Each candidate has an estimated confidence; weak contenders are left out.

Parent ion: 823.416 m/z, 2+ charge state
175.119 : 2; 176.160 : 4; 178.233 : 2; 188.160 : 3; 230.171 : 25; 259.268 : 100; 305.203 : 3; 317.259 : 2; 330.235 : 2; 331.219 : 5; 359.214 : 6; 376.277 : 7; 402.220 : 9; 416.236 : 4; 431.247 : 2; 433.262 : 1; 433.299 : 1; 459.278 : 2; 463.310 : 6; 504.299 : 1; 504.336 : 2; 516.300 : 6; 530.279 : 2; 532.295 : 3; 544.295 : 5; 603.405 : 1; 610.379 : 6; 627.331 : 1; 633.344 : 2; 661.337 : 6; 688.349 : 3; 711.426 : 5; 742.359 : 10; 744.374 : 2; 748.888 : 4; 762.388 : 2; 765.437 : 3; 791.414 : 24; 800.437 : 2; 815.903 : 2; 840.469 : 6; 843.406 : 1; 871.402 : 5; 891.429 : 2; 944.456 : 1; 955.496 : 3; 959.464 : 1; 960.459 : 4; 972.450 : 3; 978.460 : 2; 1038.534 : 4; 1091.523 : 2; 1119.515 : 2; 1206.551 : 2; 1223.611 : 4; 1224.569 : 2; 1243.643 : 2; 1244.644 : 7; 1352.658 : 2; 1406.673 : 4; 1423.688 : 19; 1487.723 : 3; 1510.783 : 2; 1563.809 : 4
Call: [TMT6plex]-EGQM[Oxidation]DETFSK[TMT6plex]
Probability correct: 90%
Elemental formula: C64[13C]8H114N14[15N]2O25S
Monoisotopic mass: 1644.8071 Da
Source protein: Foldase protein PrsA (prsA, P24327)
Residues: 188-197
Order not fixed by the main ion series: none
Peak identities: tag ion 230.17 | a1 331.22 | b1 359.21 | y1 376.28 | b2 416.24 | y2 463.31 | a3 516.30 | b3 544.30 | y3 610.38 | b4-CH4SO 627.33 | y4 711.43 | b5-CH4SO 742.36 | prec-CH4SO 2+ 791.41 | y5 840.47 | b6-CH4SO 871.40 | y6 955.50 | b7-CH4SO 972.45 | y7-CH4SO 1038.53 | b8-CH4SO 1119.52 | b9-CH4SO 1206.55 | y9-CH4SO 1223.61

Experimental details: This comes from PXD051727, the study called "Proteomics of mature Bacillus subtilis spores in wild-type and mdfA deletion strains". The sample was taken from Bacillus subtilis PY79. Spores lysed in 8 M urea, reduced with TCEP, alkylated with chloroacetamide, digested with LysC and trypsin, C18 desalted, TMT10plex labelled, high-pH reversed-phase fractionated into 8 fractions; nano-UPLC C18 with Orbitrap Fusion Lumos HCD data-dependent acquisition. The sample: strain: PY79; material: mature spores; extract: high pH reversed-phase peptide fraction; fraction: 1. The enzyme used for digestion was trypsin.